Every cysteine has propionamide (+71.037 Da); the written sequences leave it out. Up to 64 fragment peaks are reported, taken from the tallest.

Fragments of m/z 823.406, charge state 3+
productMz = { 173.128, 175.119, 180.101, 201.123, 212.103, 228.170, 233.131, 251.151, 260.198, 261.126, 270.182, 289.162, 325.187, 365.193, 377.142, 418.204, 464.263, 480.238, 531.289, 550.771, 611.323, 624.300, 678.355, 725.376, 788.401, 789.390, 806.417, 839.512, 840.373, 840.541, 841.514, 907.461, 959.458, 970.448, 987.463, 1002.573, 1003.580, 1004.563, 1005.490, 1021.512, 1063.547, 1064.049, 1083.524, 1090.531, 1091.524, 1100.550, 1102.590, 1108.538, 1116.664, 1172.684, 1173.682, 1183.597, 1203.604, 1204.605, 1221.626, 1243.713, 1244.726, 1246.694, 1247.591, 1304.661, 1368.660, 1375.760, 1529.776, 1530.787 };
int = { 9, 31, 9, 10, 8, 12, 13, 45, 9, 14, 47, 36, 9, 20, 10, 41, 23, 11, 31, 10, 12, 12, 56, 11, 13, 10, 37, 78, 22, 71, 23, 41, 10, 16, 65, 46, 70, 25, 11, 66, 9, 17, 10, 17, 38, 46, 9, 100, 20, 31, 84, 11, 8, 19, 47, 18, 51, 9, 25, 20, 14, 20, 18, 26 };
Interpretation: LHNVFNDFLM[Oxidation]LSNTQFIENR - 99%
Modified residues: oxidation on M10
Monoisotopic mass: 2467.1954 Da
Backbone bonds with an ion: 17 of 19
Neutral mass: 2467.196 Da
Residues whose order the peaks leave open: L1-H2, D7-F8
Peak assignments:
1108.538 → y9
1021.512 → y8
987.463 → b8
678.355 → y5
1221.626 → y10
1100.550 → b9
251.151 → b2
907.461 → y7
418.204 → y3
1091.524 → y9-17
806.417 → y6
289.162 → y2
531.289 → y4
175.119 → y1
1247.591 → b10
464.263 → b4
365.193 → b3
1304.661 → y11-64
1204.605 → y10-17
1090.531 → b18^2
970.448 → b8-17
261.126 → internal-LM[Oxidation]
1368.660 → y11
233.131 → internal-LM[Oxidation]-28
788.401 → y6-18
624.300 → b10^2
611.323 → b5
1183.597 → b10-64
725.376 → b6
1083.524 → b9-17
201.123 → internal-LS
550.771 → b9^2
789.390 → y6-17
173.128 → internal-LS-28
1203.604 → y10-18

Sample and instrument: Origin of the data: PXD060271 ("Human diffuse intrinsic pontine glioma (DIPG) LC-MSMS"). The sample was taken from Homo sapiens. The study examines how H3.3K27M oncohistones drive CREB5/ID1 expression to sustain stem-like states in diffuse intrinsic pontine glioma (DIPG) cells, and how CREB5 works with the chromatin remodeler BRG1. This dataset is an anti-Flag immunoprecipitation mass spectrometry experiment in DIPG cells, comparing a Flag-tagged bait with an empty vector control. The proteins had been digested by trypsin. For these measurements the instrument was Q Exactive HF and fragmentation was done by HCD.